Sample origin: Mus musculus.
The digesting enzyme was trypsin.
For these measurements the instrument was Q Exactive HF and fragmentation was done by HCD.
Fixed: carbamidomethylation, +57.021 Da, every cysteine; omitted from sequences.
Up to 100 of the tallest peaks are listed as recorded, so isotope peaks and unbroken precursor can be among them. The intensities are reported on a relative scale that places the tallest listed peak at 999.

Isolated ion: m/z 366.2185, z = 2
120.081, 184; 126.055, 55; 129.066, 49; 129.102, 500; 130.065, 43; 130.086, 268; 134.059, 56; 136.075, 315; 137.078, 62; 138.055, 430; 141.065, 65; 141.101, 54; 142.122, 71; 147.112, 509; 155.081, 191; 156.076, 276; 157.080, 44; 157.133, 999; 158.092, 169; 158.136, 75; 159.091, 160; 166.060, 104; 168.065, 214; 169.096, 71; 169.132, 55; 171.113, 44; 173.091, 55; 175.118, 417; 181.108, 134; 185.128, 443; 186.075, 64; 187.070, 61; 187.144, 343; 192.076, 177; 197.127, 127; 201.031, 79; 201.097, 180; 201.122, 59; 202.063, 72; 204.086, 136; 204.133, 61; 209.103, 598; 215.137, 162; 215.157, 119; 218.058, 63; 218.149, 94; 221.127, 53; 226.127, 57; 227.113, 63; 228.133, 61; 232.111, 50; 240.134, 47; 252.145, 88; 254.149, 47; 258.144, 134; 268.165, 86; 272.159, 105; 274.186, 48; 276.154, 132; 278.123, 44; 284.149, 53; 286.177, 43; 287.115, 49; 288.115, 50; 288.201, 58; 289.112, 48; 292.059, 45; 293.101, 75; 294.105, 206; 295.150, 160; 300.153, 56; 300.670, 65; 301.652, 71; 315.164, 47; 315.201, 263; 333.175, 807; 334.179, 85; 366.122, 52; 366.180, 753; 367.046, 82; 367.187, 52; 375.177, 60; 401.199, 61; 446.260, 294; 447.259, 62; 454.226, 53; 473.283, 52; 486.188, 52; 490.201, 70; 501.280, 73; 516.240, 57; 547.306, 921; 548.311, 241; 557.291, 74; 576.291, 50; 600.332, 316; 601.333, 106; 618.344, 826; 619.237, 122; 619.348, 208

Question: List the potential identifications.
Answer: LATLGEK [almost certain]

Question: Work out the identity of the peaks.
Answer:
mz,ion
129.10,y1-H2O
130.09,y1-NH3
147.11,y1
157.13,a2
158.14,a2 iso1
185.13,b2
254.15,internal TLG-H2O
258.14,y2-H2O
268.17,b3-H2O
272.16,internal TLG
276.15,y2
286.18,b3
300.15,internal LGE
300.67,y6-H2O^2
315.16,y3-H2O
333.18,y3
334.18,y3 iso1
401.20,internal TLGE
446.26,y4
447.26,y4 iso1
547.31,y5
548.31,y5 iso1
600.33,y6-H2O
601.33,y6-H2O iso1
618.34,y6
619.35,y6 iso1

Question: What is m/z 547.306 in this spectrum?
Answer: m/z 547.306 is identified as y5, representing the last 5 residues (TLGEK), charge 1+.

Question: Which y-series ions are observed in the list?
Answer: y1, y2, y3, y4, y5 and y6.

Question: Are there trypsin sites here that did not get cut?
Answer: No.